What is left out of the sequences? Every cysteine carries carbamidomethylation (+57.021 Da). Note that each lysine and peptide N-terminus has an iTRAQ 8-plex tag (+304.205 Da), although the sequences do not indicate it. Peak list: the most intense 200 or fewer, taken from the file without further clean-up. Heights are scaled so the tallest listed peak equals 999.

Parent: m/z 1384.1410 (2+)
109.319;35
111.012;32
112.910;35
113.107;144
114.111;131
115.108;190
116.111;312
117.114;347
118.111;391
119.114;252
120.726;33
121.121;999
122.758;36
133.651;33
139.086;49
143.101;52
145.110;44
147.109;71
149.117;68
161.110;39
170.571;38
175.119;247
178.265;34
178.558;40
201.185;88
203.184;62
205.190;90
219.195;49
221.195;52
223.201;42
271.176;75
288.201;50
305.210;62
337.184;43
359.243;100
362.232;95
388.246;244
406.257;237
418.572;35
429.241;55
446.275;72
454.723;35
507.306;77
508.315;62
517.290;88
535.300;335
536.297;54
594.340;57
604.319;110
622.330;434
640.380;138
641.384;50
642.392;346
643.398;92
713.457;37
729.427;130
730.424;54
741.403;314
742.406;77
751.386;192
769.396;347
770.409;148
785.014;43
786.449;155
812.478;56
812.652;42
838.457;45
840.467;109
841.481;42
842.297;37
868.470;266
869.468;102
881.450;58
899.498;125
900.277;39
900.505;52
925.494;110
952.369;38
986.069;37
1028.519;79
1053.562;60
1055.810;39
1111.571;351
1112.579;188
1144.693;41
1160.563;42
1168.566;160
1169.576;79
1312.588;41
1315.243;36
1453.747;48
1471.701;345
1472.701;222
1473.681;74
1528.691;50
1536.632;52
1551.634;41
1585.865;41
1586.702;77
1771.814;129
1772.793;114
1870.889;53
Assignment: TESFVGQDGSTDM[Oxidation]ESM[Oxidation]SPVSALR
Assignment confidence: 99%
PTMs: oxidation on M13 and oxidation on M16
Chemical formula: C106[13C]7H183N30[15N]O45S2
Cleavages seen: 15 of 22
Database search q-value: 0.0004
Order not shown by the fragments: G9-D12, M13-M16, P18-V19
Fragment matches: 113.107 reporter ion, 114.111 reporter ion, 115.108 reporter ion, 116.111 reporter ion, 117.114 reporter ion, 118.111 reporter ion, 119.114 reporter ion, 121.121 reporter ion, 175.119 y1, 271.176 y2-NH3, 288.201 y2, 305.210 intact tag, 359.243 y3, 406.257 b1, 429.241 y4-NH3, 446.275 y4, 507.306 a2, 517.290 b2-H2O, 535.300 b2, 594.340 a3, 604.319 b3-H2O, 622.330 b3, 642.392 y6, 643.398 y6 iso1, 729.427 y7, 730.424 y7 iso1, 741.403 a4, 742.406 a4 iso1, 751.386 b4-H2O, 769.396 b4, 868.470 b5, 869.468 b5 iso1, 899.498 y9-CH4SO, 900.505 y9-CH4SO iso1, 925.494 b6, 1053.562 b7, 1168.566 b8, 1169.576 b8 iso1, 1528.691 b12

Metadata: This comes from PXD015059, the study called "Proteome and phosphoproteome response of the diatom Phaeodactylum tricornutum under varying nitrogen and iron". The sample was prepared from Phaeodactylum tricornutum. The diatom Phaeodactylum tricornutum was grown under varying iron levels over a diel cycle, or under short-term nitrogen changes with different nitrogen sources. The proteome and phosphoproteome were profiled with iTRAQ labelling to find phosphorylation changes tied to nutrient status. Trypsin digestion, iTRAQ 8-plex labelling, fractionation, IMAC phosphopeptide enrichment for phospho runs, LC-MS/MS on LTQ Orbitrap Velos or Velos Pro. Sample conditions: material: cells. Protein digestion was performed with trypsin. The spectra were recorded on LTQ Orbitrap Velos.